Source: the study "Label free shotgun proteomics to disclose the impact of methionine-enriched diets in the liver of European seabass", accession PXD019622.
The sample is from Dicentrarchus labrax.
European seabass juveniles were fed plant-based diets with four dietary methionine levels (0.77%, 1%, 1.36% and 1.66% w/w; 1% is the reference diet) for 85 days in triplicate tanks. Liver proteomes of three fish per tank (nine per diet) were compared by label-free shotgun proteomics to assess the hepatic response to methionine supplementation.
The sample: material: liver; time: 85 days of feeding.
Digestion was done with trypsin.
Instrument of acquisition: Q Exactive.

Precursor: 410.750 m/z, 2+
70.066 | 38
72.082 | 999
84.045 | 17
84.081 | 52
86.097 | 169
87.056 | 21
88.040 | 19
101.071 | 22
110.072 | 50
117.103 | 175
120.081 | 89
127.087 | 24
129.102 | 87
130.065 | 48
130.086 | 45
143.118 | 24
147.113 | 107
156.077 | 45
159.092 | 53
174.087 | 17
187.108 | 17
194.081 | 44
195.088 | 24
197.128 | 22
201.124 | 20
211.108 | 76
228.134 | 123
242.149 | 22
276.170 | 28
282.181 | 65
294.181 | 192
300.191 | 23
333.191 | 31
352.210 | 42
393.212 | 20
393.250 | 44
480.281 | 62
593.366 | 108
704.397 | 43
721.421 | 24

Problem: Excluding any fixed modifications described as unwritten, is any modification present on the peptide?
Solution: No modifications to list.

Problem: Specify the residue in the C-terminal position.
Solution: K (lysine).

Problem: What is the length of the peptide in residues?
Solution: The peptide is 7 residues long.

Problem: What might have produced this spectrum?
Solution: VQLSVFK
Conf.: 99%

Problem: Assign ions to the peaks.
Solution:
| m/z | ion |
|---|---|
| 147.113 | y(1) |
| 294.181 | y(2) |
| 393.250 | y(3) |
| 480.281 | y(4) |
| 593.366 | y(5) |
| 721.421 | y(6) |
| 228.134 | b(2) |
| 129.102 | y(1)-H2O |
| 130.086 | y(1)-NH3 |
| 276.170 | y(2)-H2O |
| 704.397 | y(6)-NH3 |
| 352.210 | y(6)-H2O²⁺ |
| 211.108 | b(2)-NH3 |
| 187.108 | int. SV |
| 201.124 | int. LS |
| 242.149 | int. QL |
| 282.181 | int. LSV-H2O |
| 300.191 | int. LSV |
| 72.082 | imm. V |
| 84.045 | imm. Q-NH3 |
| 84.081 | imm. K-NH3 |
| 86.097 | imm. L/I |
| 101.071 | imm. Q |
| 120.081 | imm. F |

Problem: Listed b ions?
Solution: b2.

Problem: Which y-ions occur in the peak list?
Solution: y1, y2, y3, y4, y5 and y6.

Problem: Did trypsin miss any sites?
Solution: No missed sites.